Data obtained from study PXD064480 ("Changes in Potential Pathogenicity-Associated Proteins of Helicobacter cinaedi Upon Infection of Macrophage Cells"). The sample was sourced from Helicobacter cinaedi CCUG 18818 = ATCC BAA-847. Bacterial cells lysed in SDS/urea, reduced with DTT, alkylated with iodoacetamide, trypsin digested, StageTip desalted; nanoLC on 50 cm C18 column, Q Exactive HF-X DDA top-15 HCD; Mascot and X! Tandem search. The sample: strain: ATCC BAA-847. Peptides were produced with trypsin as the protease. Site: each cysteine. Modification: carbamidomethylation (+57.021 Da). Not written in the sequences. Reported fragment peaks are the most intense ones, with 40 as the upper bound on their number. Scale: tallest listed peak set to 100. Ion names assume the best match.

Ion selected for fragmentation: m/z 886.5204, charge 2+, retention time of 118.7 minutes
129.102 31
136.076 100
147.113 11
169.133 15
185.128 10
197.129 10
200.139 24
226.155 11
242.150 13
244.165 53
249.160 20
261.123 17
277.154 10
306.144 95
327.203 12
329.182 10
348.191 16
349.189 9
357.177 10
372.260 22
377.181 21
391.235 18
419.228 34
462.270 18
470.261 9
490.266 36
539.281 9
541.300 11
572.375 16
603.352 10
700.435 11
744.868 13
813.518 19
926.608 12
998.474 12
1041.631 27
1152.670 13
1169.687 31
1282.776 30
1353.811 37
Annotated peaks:
| m/z | ion |
|---|---|
| 147.113 | y1 +K |
| 244.165 | y2 +P |
| 372.260 | y3 +K |
| 572.375 | y5 +SL |
| 700.435 | y6 +Q |
| 813.518 | y7 +L |
| 926.608 | y8 +I |
| 1041.631 | y9 +D |
| 1169.687 | y10 +Q |
| 1282.776 | y11 +L |
| 1353.811 | y12 +A |
| 306.144 | b3 +AAY |
| 419.228 | b4 +I |
| 490.266 | b5 +A |
| 603.352 | b6 +L |
| 129.102 | y1-H2O |
| 226.155 | y2-H2O |
| 1152.670 | y10-NH3 |
| 391.235 | a4 |
| 462.270 | a5 |
| 185.128 | internal IA |
| 242.150 | internal LQ |
| 249.160 | internal YI-CO |
| 277.154 | internal YI |
| 329.182 | internal LQS |
| 348.191 | internal AYI |
| 357.177 | internal LQD |
| 470.261 | internal LQDI |
| 136.076 | immonium Y |
First choice: AAYIALQDILQSLKPK
Match confidence: near certain
Competing matches: none in contention
Mods: none
Calculated monoisotopic mass: 1771.0244 Da
Mass error: +1.1 ppm
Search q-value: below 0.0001
Organism: Helicobacter cinaedi
Order not shown by the fragments: A1-Y3, S12-L13